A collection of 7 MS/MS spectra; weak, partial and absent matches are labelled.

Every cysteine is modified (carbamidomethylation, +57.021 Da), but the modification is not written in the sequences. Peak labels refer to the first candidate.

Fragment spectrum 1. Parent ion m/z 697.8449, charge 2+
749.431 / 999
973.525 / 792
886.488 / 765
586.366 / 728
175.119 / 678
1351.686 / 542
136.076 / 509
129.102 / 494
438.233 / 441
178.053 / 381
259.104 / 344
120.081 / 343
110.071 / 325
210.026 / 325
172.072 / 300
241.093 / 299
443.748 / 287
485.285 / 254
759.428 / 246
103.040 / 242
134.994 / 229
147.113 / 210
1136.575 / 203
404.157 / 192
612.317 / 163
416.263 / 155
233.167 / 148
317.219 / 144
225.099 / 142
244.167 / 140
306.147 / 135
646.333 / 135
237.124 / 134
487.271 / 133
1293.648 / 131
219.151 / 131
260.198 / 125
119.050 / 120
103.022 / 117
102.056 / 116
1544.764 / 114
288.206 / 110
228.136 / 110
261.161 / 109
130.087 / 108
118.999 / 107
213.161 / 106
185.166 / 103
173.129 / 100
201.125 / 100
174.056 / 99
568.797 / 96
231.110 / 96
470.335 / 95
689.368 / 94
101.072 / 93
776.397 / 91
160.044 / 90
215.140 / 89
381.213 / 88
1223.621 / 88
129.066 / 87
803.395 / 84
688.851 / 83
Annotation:
| m/z | ion |
|---|---|
| 101.072 | imm(Q) |
| 110.071 | imm(H) |
| 136.076 | imm(Y) |
| 172.072 | b2 |
| 175.119 | y1 |
| 225.099 | int. SH |
| 231.110 | a3 |
| 241.093 | b3-18 |
| 259.104 | b3 |
| 288.206 | y2 |
| 404.157 | b4-18 |
| 416.263 | y3 |
| 443.748 | y7^2 |
| 487.271 | y8^2 |
| 568.797 | y9^2 |
| 586.366 | y5 |
| 612.317 | y10^2 |
| 749.431 | y6 |
| 886.488 | y7 |
| 973.525 | y8 |
| 1136.575 | y9 |
| 1223.621 | y10 |
Peptide matches:
* [+43.0058]-GASYSHYGIQIR - fairly confident
Modified residues: carbamylation on the N-terminus; Backbone bonds with an ion: 9 of 11; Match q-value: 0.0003

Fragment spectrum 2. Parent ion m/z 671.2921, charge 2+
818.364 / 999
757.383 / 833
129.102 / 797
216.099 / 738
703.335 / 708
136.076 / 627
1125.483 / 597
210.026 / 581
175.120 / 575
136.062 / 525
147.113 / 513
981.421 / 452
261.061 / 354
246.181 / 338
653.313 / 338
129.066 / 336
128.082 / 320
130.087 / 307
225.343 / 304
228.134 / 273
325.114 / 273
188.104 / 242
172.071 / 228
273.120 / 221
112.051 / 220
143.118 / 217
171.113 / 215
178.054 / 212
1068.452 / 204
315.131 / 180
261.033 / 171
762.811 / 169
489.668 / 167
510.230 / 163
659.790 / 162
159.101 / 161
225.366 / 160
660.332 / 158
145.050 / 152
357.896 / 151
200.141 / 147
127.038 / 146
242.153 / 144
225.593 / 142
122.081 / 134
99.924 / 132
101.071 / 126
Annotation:
| m/z | ion |
|---|---|
| 129.102 | y1-18 |
| 130.087 | y1-17 |
| 136.076 | imm(Y) |
| 147.113 | y1 |
| 188.104 | a2 |
| 216.099 | b2 |
| 246.181 | y2 |
| 273.120 | b3 |
| 703.335 | y7 |
| 818.364 | y8 |
| 981.421 | y9 |
| 1068.452 | y10 |
| 1125.483 | y11 |
Peptide matches:
* TNGSYDGNGNDVK picked at isotope +1 - confident
Modified residues: none; Backbone bonds with an ion: 7 of 12; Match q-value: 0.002

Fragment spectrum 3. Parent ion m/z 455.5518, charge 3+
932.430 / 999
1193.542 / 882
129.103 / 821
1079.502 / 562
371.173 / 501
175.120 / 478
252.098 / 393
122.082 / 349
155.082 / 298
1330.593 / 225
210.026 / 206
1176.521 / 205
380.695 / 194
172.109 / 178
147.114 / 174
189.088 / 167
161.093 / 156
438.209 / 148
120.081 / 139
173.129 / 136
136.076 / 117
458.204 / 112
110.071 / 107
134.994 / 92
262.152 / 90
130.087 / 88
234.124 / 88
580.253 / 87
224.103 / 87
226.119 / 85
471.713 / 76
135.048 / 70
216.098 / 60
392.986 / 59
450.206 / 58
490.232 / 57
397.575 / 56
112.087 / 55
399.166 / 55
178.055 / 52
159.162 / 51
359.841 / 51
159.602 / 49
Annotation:
| m/z | ion |
|---|---|
| 112.087 | imm(R-17) |
| 120.081 | imm(F) |
| 172.109 | b1 |
| 175.120 | y1 |
| 262.152 | y2 |
| 380.695 | y6^2 |
| 438.209 | b7^2 |
| 458.204 | y8-17^2 |
| 932.430 | y8 |
| 1079.502 | y9 |
| 1176.521 | y10-17 |
| 1193.542 | y10 |
Peptide matches:
* [+43.0058]-KNFGDRNNNSR - fairly confident
Modified residues: carbamylation on the N-terminus; Backbone bonds with an ion: 7 of 10; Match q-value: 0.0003

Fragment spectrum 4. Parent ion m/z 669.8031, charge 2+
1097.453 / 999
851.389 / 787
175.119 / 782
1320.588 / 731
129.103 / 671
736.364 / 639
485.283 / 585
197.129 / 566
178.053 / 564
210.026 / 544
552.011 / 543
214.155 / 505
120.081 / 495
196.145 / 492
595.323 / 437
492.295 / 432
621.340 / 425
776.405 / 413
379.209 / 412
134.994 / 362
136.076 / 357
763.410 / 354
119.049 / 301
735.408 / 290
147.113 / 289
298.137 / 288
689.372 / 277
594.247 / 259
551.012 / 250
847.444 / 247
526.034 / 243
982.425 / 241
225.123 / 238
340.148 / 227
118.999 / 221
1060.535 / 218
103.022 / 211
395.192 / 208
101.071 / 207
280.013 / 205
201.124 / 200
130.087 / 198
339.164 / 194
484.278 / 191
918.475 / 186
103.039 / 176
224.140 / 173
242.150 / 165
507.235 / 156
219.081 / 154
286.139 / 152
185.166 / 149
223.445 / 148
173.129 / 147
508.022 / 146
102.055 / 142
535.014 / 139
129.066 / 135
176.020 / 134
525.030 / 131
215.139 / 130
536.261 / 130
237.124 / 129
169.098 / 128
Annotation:
| m/z | ion |
|---|---|
| 101.071 | a1 |
| 102.055 | imm(E) |
| 120.081 | imm(F) |
| 175.119 | y1 |
| 214.155 | a2 |
| 224.140 | b2-18 |
| 225.123 | b2-17 |
| 242.150 | b2 |
| 339.164 | b3-18 |
| 340.148 | b3-17 |
| 379.209 | y3 |
| 492.295 | y4 |
| 621.340 | y5 |
| 736.364 | y6 |
| 851.389 | y7 |
| 982.425 | y8 |
| 1097.453 | y9 |
Peptide matches:
* QLDMDDEIGFR - confident
Modified residues: none; Backbone bonds with an ion: 8 of 10; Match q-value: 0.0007; Termini: one end was not made by the enzyme

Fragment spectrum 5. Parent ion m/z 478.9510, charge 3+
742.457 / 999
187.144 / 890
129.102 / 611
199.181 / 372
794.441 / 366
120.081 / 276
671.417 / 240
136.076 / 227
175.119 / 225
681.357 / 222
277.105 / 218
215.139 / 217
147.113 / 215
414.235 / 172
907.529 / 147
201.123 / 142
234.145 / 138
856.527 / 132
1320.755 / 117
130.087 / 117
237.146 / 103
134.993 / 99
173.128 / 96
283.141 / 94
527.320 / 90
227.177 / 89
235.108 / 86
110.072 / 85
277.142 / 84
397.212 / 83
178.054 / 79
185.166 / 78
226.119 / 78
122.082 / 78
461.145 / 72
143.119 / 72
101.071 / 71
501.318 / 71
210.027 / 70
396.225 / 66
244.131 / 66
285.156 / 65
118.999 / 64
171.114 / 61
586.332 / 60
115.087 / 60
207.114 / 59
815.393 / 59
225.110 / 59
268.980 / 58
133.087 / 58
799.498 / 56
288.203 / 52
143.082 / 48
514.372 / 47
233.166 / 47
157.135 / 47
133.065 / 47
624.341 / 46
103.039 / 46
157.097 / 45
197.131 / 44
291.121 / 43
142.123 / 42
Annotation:
| m/z | ion |
|---|---|
| 129.102 | y1-18 |
| 130.087 | y1-17 |
| 136.076 | imm(Y) |
| 147.113 | y1 |
| 199.181 | a2 |
| 227.177 | b2 |
| 234.145 | y2 |
| 285.156 | int. LGN |
| 397.212 | y3 |
| 414.235 | int. LGDK |
| 527.320 | b5 |
| 624.341 | y5 |
| 681.357 | y6 |
| 794.441 | y7 |
| 907.529 | y8 |
| 1320.755 | y12 |
Peptide matches:
* ILGDKILGNLYSK picked at isotope +1 - confident
Modified residues: none; Backbone bonds with an ion: 9 of 12; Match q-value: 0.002

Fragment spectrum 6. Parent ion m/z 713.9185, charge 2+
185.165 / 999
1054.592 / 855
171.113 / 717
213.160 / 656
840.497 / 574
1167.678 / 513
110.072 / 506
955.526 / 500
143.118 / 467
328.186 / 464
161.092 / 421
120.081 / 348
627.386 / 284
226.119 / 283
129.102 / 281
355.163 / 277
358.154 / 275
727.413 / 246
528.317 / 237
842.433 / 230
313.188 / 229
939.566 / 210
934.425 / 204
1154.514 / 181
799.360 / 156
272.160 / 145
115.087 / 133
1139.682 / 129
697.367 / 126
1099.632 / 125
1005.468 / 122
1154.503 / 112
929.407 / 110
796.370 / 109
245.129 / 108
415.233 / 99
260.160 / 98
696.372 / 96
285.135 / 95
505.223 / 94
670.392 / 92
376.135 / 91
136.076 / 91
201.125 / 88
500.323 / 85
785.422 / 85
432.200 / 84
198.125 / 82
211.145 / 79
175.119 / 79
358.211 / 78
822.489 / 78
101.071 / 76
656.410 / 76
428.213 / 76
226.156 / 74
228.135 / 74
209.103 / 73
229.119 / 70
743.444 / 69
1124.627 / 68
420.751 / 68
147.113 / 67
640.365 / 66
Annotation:
| m/z | ion |
|---|---|
| 120.081 | imm(F) |
| 161.092 | y2 |
| 185.165 | a2 |
| 213.160 | b2 |
| 260.160 | y3 |
| 313.188 | int. PSK |
| 328.186 | b3 |
| 358.211 | int. PFL |
| 415.233 | int. PFLG |
| 428.213 | int. DPSK |
| 528.317 | int. PFLGL |
| 627.386 | int. PFLGLV |
| 640.365 | b6 |
| 670.392 | int. PSKPFL |
| 1054.592 | b10 |
| 1139.682 | a11 |
| 1167.678 | b11 |
Peptide matches:
* VLDPSKPFLGLVAA - leaning

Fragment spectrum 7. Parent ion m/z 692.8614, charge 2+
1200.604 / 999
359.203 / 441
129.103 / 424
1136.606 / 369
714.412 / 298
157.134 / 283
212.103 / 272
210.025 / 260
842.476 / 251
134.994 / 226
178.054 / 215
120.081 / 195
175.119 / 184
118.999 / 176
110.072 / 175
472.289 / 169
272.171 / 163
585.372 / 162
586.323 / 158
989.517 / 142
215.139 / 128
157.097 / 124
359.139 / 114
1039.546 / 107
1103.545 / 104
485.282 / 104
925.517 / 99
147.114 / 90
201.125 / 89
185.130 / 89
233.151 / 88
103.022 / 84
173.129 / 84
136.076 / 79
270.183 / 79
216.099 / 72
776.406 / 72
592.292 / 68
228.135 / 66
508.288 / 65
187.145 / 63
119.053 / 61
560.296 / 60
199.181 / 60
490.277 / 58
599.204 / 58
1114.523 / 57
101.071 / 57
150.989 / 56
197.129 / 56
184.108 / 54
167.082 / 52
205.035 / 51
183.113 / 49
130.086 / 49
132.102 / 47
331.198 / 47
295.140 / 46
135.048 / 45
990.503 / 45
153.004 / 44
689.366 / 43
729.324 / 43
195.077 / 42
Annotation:
| m/z | ion |
|---|---|
| 101.071 | imm(Q) |
| 157.134 | a2 |
| 175.119 | y1 |
| 185.130 | b2 |
| 272.171 | y2 |
| 359.139 | int. PNM[+15.9949] |
| 359.203 | y3 |
| 472.289 | y4 |
| 585.372 | y5 |
| 592.292 | y10-17^2 |
| 714.412 | y6 |
| 729.324 | int. PNM[+15.9949]QEL |
| 842.476 | y7 |
| 925.517 | y8-64 |
| 989.517 | y8 |
| 1103.545 | y9 |
| 1136.606 | y10-64 |
| 1200.604 | y10 |
Peptide matches:
* AIPNM[+15.9949]QELLSPR - fairly confident
Modified residues: oxidation on M5; Backbone bonds with an ion: 10 of 11; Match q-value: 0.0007

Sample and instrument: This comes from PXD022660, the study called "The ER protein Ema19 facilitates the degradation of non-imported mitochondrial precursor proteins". The study covers Chlamydomonas reinhardtii and Saccharomyces cerevisiae. Protein cleavage by trypsin. The mass spectrometer was Q Exactive HF. Charge deconvolution was applied to those fragments whose charge was readable.